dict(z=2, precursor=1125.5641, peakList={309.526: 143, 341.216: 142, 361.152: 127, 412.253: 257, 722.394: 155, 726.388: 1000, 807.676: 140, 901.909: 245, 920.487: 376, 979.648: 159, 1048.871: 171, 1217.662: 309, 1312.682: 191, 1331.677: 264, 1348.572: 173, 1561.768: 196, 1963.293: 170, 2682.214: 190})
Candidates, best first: {"NILAFMNDNPTVGDFAELIR": "very likely, 90%"}
Error: -0.6 ppm
Explained intensity: 31%
Cleavages seen: 5 of 19
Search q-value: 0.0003
Protein match: Uncharacterized protein (NVIE_019030, A0A060HSL6)
Protein positions: 32-51
Peak identities:
m/z 341.216: b3
m/z 412.253: b4
m/z 920.487: y8
m/z 1217.662: y11
m/z 1331.677: y12

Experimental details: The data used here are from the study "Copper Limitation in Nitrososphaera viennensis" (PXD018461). The specimen is from Nitrososphaera viennensis EN76. The study examines how the soil ammonia-oxidizing archaeon Nitrososphaera viennensis responds to copper limitation induced by the chelator TETA. Transcriptomics compared copper-limited and copper-replete cultures. Proteomics covered only two copper-limited cultures harvested on day 13, with no control proteomes. Experimental condition: strain: EN76; material: cells; treatment: copper limitation (TETA chelator); time: 13 days; extract: TRIzol protein extract. Cleavage enzyme: trypsin. Which instrument? Q Exactive Plus. These are deconvoluted peaks, so an ion of higher charge, the precursor included, can appear at its 1+ m/z.